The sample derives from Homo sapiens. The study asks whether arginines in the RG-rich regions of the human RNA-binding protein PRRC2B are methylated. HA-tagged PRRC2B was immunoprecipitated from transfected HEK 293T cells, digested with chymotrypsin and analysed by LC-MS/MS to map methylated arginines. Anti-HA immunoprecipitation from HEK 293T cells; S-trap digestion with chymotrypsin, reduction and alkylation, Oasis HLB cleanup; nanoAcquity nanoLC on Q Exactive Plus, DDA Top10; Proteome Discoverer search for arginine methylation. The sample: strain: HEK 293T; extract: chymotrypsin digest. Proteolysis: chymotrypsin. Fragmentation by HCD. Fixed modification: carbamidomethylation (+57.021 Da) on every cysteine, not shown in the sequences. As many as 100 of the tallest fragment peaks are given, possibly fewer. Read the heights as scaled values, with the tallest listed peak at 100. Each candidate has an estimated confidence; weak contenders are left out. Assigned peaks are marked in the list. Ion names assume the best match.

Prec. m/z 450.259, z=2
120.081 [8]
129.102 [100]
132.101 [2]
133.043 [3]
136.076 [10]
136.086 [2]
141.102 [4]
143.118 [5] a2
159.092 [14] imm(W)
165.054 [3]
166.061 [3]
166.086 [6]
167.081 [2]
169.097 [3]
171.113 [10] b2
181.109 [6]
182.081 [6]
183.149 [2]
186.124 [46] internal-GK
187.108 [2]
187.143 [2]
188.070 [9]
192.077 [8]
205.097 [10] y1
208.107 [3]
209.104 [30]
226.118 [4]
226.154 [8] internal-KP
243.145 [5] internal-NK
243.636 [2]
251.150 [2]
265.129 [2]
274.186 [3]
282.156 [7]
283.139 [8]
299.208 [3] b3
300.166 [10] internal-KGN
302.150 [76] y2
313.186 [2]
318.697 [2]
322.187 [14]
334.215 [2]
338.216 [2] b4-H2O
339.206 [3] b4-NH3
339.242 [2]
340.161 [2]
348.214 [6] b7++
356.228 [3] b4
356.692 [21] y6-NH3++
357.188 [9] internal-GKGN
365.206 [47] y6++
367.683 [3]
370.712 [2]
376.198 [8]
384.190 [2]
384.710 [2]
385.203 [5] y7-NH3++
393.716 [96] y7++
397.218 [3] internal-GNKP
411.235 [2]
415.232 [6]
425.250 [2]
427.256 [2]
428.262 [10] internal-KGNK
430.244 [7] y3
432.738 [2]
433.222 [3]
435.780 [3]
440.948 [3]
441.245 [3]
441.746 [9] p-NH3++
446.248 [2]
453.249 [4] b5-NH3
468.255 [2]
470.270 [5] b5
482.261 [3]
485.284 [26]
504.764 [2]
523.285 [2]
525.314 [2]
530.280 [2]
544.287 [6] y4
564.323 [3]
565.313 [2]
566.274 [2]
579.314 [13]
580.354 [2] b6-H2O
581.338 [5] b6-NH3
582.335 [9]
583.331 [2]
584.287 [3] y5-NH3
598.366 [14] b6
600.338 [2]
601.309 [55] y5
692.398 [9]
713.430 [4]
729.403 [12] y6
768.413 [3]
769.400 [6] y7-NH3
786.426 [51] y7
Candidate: IGKGNKPW (confidence 99%)
Modified residues: none | Elemental formula: C42H66N12O10 | Calculated mass: 898.5025 Da | Share of listed intensity explained: 59% | Source protein: Small ribosomal subunit protein eS4, X isoform (RPS4X, P62701) | Position in protein: 228-235 | Species: Homo sapiens | Specificity: one end was not made by the enzyme | Order not fixed by the main ion series: none